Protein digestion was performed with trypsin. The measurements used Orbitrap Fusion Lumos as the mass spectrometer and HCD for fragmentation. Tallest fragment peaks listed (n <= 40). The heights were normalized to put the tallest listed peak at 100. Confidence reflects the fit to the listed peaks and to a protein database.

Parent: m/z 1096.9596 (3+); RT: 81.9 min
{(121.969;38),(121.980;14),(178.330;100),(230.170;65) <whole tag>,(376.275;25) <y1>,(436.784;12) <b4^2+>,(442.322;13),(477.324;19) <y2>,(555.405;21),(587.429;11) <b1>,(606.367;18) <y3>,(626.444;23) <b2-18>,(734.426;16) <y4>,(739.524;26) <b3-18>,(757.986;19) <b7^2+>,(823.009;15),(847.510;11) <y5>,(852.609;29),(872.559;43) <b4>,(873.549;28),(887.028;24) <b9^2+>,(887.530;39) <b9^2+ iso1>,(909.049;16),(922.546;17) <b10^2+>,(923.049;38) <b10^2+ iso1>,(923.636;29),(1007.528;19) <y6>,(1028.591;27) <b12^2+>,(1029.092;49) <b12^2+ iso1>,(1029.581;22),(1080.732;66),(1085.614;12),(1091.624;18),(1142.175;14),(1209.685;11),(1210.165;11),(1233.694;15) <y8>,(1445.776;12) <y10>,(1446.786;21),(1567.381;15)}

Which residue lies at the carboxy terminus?
The residue is lysine (K).

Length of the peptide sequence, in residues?
A total of 20 residues.

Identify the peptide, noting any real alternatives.
(+229.16)-K(+229.16)GLDWVK(+229.16)EEAPDILC(+57.02)LQETK(+229.16)
Assignment confidence: 99%

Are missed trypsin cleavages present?
Missed cleavages: 2; C-terminal to K1 and K7.

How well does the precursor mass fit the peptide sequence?
The computed m/z is 1096.9610; the error is therefore -1.2 ppm.

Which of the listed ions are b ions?
b1, b4, b7, b9, b10 and b12.

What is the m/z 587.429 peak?
The signal at m/z 587.429 corresponds to b1, namely the first residue (K), charge 1+.